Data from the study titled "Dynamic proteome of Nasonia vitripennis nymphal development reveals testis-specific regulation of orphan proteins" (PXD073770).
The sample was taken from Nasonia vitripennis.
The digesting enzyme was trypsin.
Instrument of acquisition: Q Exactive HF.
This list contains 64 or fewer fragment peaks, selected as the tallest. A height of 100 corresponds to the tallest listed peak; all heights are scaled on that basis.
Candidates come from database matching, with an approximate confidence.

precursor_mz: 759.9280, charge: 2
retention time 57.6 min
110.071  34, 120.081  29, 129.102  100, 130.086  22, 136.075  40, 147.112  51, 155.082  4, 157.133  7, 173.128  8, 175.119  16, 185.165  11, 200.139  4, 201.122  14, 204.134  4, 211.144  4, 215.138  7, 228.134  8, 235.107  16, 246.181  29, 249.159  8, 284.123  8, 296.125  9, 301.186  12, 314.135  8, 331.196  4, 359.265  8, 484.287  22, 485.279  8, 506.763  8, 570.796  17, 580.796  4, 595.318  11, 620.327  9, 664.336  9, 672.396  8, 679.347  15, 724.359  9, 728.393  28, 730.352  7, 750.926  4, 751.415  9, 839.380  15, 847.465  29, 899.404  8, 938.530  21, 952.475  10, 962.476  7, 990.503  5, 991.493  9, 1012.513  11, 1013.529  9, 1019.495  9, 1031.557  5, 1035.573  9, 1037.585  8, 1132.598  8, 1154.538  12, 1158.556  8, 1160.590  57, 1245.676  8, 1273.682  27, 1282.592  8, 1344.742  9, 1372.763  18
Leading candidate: RVIDLYSPSEIVK
P(correct): 99%
Modified residues: none
Chemical formula: C69H115N17O21
Theoretical neutral mass: 1517.8453 Da
Precursor error: -2.6 ppm
Matched intensity: 50%
Backbone bonds with an ion: 6 of 12
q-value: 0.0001
Marked peaks: 129.102 is y1-H2O | 130.086 is y1-NH3 | 136.075 is immonium Y | 147.112 is y1 | 246.181 is y2 | 296.125 is int. PSE-H2O | 314.135 is int. PSE | 359.265 is y3 | 484.287 is b4 | 580.796 is b10++ | 672.396 is y6 | 750.926 is precursor-H2O++ | 751.415 is precursor-NH3++ | 847.465 is b7 | 1013.529 is b9-H2O | 1031.557 is b9 | 1035.573 is y9 | 1132.598 is y10-H2O | 1160.590 is b10 | 1245.676 is y11-H2O | 1273.682 is b11 | 1344.742 is y12-H2O